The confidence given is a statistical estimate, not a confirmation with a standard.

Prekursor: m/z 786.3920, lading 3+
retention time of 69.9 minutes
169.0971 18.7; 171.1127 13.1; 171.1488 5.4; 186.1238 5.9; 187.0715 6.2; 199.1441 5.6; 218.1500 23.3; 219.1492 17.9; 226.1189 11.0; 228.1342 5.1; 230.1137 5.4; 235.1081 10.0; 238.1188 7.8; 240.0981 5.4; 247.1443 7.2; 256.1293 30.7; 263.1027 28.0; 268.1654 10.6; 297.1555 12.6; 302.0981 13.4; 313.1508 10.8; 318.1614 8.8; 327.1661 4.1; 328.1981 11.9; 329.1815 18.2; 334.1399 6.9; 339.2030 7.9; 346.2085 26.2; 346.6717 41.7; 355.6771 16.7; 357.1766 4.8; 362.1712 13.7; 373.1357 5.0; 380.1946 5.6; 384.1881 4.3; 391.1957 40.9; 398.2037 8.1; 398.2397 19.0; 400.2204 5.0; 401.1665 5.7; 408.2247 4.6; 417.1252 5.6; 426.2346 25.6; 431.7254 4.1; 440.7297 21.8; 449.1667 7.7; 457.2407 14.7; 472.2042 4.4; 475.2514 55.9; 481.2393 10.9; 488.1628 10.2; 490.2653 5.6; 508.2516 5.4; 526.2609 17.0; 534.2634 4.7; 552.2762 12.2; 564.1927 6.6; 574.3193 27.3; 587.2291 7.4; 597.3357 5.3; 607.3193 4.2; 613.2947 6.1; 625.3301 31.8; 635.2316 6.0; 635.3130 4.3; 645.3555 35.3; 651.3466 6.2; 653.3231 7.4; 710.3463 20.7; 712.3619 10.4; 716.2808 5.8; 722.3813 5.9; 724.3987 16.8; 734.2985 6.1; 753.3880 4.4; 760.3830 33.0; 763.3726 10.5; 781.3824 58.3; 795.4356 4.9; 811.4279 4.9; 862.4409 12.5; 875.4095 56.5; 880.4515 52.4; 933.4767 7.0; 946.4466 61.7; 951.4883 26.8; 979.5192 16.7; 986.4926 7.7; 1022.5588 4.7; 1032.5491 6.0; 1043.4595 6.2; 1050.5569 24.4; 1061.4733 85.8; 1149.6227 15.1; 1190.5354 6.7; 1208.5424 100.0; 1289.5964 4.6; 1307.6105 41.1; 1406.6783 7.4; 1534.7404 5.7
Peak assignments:
m/z 218.15: y(2) +AK
m/z 346.21: y(3) +Q
m/z 475.25: y(4) +E
m/z 574.32: y(5) +V
m/z 645.36: y(6) +A
m/z 760.38: y(7) +D
m/z 875.41: y(8) +D
m/z 946.45: y(9) +A
m/z 1061.47: y(10) +D
m/z 1208.54: y(11) +F
m/z 1307.61: y(12) +V
m/z 1406.68: y(13) +V
m/z 1534.74: y(15) +GA
m/z 171.11: b(2) +GL
m/z 268.17: b(3) +P
m/z 339.20: b(4) +A
m/z 426.23: b(5) +S
m/z 651.35: b(8) +PGA
m/z 722.38: b(9) +A
m/z 880.45: b(11) +TG
m/z 951.49: b(12) +A
m/z 1050.56: b(13) +V
m/z 1149.62: b(14) +V
m/z 328.20: y(3)-H2O
m/z 329.18: y(3)-NH3
m/z 457.24: y(4)-H2O
m/z 1043.46: y(10)-H2O
m/z 1190.54: y(11)-H2O
m/z 1289.60: y(12)-H2O
m/z 408.22: b(5)-H2O
m/z 862.44: b(11)-H2O
m/z 933.48: b(12)-H2O
m/z 1032.55: b(13)-H2O
m/z 398.24: a(5)
m/z 1022.56: a(13)
m/z 169.10: internal-PA
m/z 171.15: internal-VV-CO
m/z 187.07: internal-DA
m/z 199.14: internal-VV
m/z 219.15: internal-VF-CO
m/z 226.12: internal-PGA
m/z 228.13: internal-GAV
m/z 230.11: internal-ATG
m/z 235.11: internal-FD-CO
m/z 238.12: internal-PAS-H2O
m/z 247.14: internal-VF
m/z 256.13: internal-PAS
m/z 263.10: internal-FD
m/z 297.16: internal-PGAA
m/z 302.10: internal-DAD
m/z 313.15: internal-ASPG
m/z 334.14: internal-FDA
m/z 357.18: internal-VEQ
m/z 362.17: internal-VFD
m/z 373.14: internal-ADDA
m/z 398.20: internal-PGAAT
m/z 401.17: internal-DDAV
m/z 417.13: internal-DADD
m/z 449.17: internal-FDAD
m/z 481.24: internal-PASPGA
Putative IDs:
- GLPASPGAATGAVVFDADDAVEQAK: secure
Calculated mass: 2356.1547 Da; Protein match: Pyruvate, phosphate dikinase (PPDK, P37213); Measured neutral mass: 2356.154 Da; Order taken from the database: G1-L2, P6-A8, A24-K25

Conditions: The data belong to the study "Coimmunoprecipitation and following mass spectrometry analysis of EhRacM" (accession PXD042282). Source species: Entamoeba histolytica HM-1:IMSS. The protease used was trypsin. Instrument for these spectra: Orbitrap Fusion Lumos.